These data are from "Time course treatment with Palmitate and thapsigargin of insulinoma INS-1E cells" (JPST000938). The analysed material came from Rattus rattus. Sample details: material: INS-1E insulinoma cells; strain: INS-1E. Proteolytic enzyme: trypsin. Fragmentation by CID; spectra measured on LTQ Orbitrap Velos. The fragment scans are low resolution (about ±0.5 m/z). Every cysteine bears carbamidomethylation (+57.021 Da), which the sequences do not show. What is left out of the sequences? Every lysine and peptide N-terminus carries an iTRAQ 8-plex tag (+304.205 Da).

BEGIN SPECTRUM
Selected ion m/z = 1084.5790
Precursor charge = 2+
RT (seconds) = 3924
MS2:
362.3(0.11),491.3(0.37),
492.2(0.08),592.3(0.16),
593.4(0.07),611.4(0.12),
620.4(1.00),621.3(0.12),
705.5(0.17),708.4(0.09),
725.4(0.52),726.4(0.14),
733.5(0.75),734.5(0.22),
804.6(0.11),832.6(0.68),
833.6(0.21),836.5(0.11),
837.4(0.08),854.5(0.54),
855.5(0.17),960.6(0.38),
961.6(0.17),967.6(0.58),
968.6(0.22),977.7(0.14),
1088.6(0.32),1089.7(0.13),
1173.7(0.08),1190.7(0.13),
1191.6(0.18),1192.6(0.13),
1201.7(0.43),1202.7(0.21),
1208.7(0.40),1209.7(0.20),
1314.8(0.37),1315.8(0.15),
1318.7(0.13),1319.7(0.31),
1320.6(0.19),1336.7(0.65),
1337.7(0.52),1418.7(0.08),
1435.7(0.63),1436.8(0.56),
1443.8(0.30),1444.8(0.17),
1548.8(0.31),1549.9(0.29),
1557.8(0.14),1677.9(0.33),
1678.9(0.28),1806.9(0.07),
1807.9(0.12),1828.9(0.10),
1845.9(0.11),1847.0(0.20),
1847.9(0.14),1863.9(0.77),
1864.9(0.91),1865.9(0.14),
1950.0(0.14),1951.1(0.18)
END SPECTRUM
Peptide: GEEIVQQLIENSTTFR
Confidence: very strong
Chemical formula: C87[13C]7H154N25[15N]O32
Calculated monoisotopic mass: 2167.1428 Da
Precursor error: +0.3 ppm
Intensity explained: 84%
Backbone bonds with an ion: 12 of 15
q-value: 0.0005
From protein: tRNA (adenine(58)-N(1))-methyltransferase non-catalytic subunit TRM6 (Trmt6, A6HQH3)
Explained peaks: 362.3 b1, 491.3 b2, 492.2 b2 isotope, 592.3 a3, 611.4 y5, 620.4 b3, 621.3 b3 isotope, 705.5 a4, 708.4 y6-NH3, 725.4 y6, 726.4 y6 isotope, 733.5 b4, 734.5 b4 isotope, 804.6 a5, 832.6 b5, 833.6 b5 isotope, 836.5 y7-H2O, 854.5 y7, 855.5 y7 isotope, 960.6 b6, 961.6 b6 isotope, 967.6 y8, 968.6 y8 isotope, 1088.6 b7, 1089.7 b7 isotope, 1173.7 a8, 1190.7 y10-H2O, 1191.6 y10-NH3, 1192.6 y10-NH3 isotope, 1201.7 b8, 1202.7 b8 isotope, 1208.7 y10, 1209.7 y10 isotope, 1314.8 b9, 1315.8 b9 isotope, 1318.7 y11-H2O, 1319.7 y11-NH3, 1320.6 y11-NH3 isotope, 1336.7 y11, 1337.7 y11 isotope, 1418.7 y12-NH3, 1435.7 y12, 1436.8 y12 isotope, 1443.8 b10, 1444.8 b10 isotope, 1548.8 y13, 1549.9 y13 isotope, 1557.8 b11, 1677.9 y14, 1678.9 y14 isotope, 1806.9 y15, 1847.0 b14, 1847.9 b14 isotope